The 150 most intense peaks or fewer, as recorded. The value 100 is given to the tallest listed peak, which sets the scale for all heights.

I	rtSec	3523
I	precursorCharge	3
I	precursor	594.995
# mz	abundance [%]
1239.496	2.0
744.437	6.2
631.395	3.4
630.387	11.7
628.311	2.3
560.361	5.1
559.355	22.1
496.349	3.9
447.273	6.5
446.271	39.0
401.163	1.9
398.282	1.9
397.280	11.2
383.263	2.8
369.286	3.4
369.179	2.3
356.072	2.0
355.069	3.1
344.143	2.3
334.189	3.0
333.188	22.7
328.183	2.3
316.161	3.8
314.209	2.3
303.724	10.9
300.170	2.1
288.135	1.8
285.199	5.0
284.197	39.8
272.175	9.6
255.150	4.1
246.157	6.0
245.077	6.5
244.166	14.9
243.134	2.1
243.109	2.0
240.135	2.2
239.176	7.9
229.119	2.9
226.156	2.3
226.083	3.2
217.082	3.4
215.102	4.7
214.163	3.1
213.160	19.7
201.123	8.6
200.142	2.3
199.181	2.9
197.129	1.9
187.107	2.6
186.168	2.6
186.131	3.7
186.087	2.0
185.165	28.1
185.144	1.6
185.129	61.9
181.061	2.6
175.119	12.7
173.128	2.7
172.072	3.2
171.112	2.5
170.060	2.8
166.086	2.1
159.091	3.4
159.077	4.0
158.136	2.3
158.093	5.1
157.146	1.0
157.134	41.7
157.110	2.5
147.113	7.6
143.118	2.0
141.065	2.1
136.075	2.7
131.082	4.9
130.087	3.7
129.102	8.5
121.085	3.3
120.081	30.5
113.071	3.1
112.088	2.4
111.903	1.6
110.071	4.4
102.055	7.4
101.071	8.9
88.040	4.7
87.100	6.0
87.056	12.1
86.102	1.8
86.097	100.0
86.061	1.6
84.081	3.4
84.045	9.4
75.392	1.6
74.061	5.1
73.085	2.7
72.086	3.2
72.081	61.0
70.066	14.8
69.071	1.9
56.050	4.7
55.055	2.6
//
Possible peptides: {"ALVIVDEGNQNALLSAR": "almost certain, 99%"}
Chemical formula: C76H131N23O26
Calculated mass: 1781.9636 Da
Matched intensity: 75%
Bond coverage: 11 of 16
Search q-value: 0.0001
Protein: Large ribosomal subunit protein uL4 (rplD, A0A3F3H028)
Protein positions: 152-168
Order not fixed by the main ion series: A1-L2, D6-Q10
Labelled peaks: 72.081 = imm. V, 73.085 = imm. V iso1, 84.045 = imm. E-18, 86.097 = imm. L/I, 87.056 = imm. N, 87.100 = imm. L/I iso1, 88.040 = imm. D, 101.071 = imm. Q, 102.055 = imm. E, 112.088 = imm. R-17, 131.082 = internal SA-28, 141.065 = internal SA-18, 157.110 = y(1)-18, 157.134 = a(2), 158.093 = y(1)-17, 158.136 = a(2) iso1, 159.077 = internal SA, 172.072 = internal GN, 173.128 = internal LS-28, 175.119 = y(1), 185.129 = b(2), 185.165 = internal LV-28, 186.087 = internal NA, 186.168 = internal LV-28 iso1, 187.107 = internal VD-28, 201.123 = internal LS, 213.160 = internal LV, 214.163 = internal LV iso1, 215.102 = internal VD, 217.082 = internal DE-28, 243.109 = internal NQ, 245.077 = internal DE, 246.157 = y(2), 284.197 = b(3), 285.199 = b(3) iso1, 314.209 = internal LLS, 316.161 = y(3)-17, 328.183 = internal IVD, 333.188 = y(3), 334.189 = y(3) iso1, 344.143 = internal VDE, 369.286 = a(4), 397.280 = b(4), 398.282 = b(4) iso1, 446.271 = y(4), 447.273 = y(4) iso1, 496.349 = b(5), 559.355 = y(5), 560.361 = y(5) iso1, 630.387 = y(6), 631.395 = y(6) iso1, 744.437 = y(7)

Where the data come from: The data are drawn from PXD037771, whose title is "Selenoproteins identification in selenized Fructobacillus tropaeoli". The sample comes from Fructobacillus tropaeoli. The sample: strain: CRL 2034; material: cell-free extract; medium: MRSf; time: 24 h growth; extract: size-exclusion chromatography selenium peak fraction, trypsin digest. The proteins had been digested by trypsin. Spectra from Q Exactive HF, fragmentation method HCD.